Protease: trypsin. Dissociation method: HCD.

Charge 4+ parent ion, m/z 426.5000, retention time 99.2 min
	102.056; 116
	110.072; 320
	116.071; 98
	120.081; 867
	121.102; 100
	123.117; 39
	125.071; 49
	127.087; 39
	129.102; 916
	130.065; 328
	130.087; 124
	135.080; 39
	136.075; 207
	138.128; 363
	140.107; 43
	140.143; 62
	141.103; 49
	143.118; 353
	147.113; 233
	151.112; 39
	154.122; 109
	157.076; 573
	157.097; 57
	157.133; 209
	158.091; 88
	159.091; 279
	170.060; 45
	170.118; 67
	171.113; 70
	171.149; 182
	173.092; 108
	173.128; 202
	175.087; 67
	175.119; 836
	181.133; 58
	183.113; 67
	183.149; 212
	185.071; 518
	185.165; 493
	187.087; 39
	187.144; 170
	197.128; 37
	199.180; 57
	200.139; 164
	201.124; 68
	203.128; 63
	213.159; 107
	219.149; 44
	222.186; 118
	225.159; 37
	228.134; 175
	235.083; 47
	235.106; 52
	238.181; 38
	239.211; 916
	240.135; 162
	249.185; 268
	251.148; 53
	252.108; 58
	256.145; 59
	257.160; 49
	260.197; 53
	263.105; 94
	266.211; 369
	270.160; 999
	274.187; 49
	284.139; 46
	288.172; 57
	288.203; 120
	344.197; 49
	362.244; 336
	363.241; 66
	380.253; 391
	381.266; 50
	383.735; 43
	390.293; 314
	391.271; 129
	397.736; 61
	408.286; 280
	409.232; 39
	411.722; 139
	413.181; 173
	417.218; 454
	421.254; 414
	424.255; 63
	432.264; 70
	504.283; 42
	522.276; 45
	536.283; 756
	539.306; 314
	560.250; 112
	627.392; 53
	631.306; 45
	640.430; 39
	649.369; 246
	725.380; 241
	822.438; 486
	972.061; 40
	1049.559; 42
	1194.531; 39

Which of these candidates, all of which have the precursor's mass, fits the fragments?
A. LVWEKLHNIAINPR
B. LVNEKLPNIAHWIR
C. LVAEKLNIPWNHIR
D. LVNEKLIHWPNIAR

It is C, LVAEKLNIPWNHIR. Matched ions (b and y): 2 for A, 5 for B, 9 for C and 2 for D.

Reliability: confident, 99%
Fragment annotation:
- imm(E), 102.056
- imm(H), 110.072
- y1-NH3, 158.091
- imm(W), 159.091
- y1, 175.119
- a2, 185.165
- b2, 213.159
- y4^2+, 270.160
- y2, 288.203
- y6^2+, 411.722
- y4-NH3, 522.276
- y4, 539.306
- y5, 725.380
- y6, 822.438
- y8, 1049.559